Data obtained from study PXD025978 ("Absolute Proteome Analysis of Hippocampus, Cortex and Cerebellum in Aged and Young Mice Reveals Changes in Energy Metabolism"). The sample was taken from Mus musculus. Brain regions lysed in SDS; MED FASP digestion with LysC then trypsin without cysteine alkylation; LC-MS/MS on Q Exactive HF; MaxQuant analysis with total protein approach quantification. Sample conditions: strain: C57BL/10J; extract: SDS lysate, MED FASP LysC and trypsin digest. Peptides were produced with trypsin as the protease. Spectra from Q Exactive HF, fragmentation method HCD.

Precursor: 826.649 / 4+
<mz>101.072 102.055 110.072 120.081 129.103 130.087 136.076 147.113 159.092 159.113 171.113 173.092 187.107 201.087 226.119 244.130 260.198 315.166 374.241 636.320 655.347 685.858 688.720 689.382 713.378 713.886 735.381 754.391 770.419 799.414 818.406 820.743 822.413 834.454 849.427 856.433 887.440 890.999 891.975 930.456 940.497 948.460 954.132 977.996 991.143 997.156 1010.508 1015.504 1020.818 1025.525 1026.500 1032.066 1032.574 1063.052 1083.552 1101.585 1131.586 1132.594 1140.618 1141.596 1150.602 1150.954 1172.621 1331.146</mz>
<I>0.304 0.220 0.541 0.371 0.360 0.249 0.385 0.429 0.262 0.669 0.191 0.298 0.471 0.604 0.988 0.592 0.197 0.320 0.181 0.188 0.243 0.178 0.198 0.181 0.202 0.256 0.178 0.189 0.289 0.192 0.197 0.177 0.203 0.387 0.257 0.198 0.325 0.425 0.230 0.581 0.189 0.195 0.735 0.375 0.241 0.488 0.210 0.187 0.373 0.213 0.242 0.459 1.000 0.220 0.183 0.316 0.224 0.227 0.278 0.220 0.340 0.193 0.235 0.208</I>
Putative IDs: {"GSVAEAEDCYNTALRLCPTHADSLNNLANIK": "90%"}
Calculated mass: 3302.5660 Da
Explained intensity: 57%
Backbone bonds with an ion: 14 of 30
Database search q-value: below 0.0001
Measured neutral mass: 3302.567 Da
Order taken from the database: G1-V3, D8-T12, A13-L14, R15-C17, P18-T19, D22-A28
Ion assignments: 102.06 [imm(E)], 110.07 [imm(H)], 129.10 [y1-H2O], 130.09 [y1-NH3], 136.08 [imm(Y)], 147.11 [y1], 159.11 [internal-SV-CO], 171.11 [internal-VA], 173.09 [internal-TA], 187.11 [internal-SV], 201.09 [internal-AE], 226.12 [b3-H2O], 244.13 [b3], 260.20 [y2], 315.17 [b4], 374.24 [y3], 655.35 [y12^2], 754.39 [y14^2], 887.44 [y24^3], 930.46 [y25^3], 940.50 [y17^2], 954.13 [y26^3], 997.16 [y27^3], 1020.82 [y28^3], 1032.57 [y19^2], 1101.59 [y10], 1131.59 [y21-NH3^2], 1172.62 [y11]